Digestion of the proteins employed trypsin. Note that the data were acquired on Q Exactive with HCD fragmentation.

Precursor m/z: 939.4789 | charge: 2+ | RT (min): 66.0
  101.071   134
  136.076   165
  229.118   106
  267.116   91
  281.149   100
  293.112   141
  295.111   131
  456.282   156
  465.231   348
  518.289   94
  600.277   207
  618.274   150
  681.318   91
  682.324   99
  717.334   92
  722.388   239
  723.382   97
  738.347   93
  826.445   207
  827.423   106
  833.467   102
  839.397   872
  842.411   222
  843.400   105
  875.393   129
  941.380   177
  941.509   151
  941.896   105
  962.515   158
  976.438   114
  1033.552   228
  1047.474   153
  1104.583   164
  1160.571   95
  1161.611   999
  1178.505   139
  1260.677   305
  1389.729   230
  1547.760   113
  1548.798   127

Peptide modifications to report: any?
Nope.

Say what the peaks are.
518.289: y4, 833.467: y7 +TTL, 962.515: y8 +E, 1033.552: y9 +A, 1104.583: y10 +A, 1161.611: y11 +G, 1260.677: y12 +V, 1389.729: y13 +E, 1547.760: y15 +SA, 618.274: b6, 717.334: b7 +V, 101.071: Imm-Q

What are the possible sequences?
1. TTQSAEVGAAETTLTELR: 99%